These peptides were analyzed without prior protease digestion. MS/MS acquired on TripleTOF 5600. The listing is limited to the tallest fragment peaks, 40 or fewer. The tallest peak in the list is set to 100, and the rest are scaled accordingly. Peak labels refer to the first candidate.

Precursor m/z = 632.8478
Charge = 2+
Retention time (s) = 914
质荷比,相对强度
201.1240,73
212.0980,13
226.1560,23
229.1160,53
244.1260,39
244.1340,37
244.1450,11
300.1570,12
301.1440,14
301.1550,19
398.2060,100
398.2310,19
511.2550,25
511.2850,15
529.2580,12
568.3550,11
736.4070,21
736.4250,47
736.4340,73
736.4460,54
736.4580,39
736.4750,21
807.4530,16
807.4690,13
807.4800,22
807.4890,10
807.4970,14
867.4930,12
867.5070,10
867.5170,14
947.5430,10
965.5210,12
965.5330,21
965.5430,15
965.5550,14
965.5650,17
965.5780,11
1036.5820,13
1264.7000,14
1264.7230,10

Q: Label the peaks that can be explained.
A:
398.2060 → y4
736.4340 → y7
201.1240 → a2
229.1160 → b2
244.1260 → y2
511.2550 → b6-H2O
226.1560 → int(PK)
736.4070 → b8-H2O
301.1550 → y3
965.5430 → y10
511.2850 → y5
1036.5820 → y11
807.4690 → y8
867.4930 → b9
300.1570 → b3
529.2580 → b6
947.5430 → y10-H2O

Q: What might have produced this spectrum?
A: DLAGTAPKLPGPQ
Chance of being right: 0.99

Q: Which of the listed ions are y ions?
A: y2, y3, y4, y5, y7, y8, y10 and y11.

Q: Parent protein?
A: Epididymis-specific alpha-mannosidase (MAN2B2, Q9Y2E5), residues 852 to 864.